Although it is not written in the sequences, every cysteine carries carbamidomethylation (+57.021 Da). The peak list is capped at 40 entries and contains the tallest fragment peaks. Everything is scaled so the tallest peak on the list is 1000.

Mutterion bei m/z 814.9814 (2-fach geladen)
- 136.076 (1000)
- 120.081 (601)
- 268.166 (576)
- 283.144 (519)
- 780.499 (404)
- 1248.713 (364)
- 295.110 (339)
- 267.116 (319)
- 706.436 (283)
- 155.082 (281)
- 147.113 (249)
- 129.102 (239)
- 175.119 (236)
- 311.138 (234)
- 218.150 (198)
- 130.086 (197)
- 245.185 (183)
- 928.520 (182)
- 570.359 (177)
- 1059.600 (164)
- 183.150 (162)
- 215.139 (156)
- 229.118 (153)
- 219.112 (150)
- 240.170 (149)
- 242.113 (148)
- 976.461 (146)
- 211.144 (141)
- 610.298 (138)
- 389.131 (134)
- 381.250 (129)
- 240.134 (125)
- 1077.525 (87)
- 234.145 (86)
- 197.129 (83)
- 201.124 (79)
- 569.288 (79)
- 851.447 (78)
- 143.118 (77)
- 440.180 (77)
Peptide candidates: {"[Delta:H(2)C(2)]-AGILPSHFPLPAAIAK": "possible, 40%"}
Annotated peaks: [(120.081, "immonium F"), (268.166, "b3"), (780.499, "y8"), (1248.713, "y12"), (155.082, "b2"), (147.113, "y1"), (129.102, "y1-H2O"), (218.150, "y2"), (130.086, "y1-NH3"), (570.359, "y6"), (1059.600, "b10"), (183.150, "LP-CO internal"), (240.170, "a3"), (211.144, "LP internal"), (381.250, "b4"), (240.134, "PAA internal"), (201.124, "y2-NH3")]

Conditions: The sample analysed here came from Mus musculus. Sample details: material: whole brain lysate immunoprecipitate; treatment: anti-Gαo IP, GDP; dose: 100 µM nucleotide; extract: gel plug in-gel tryptic digest. The digesting enzyme was trypsin. MS/MS on Q Exactive Plus, fragmentation by HCD.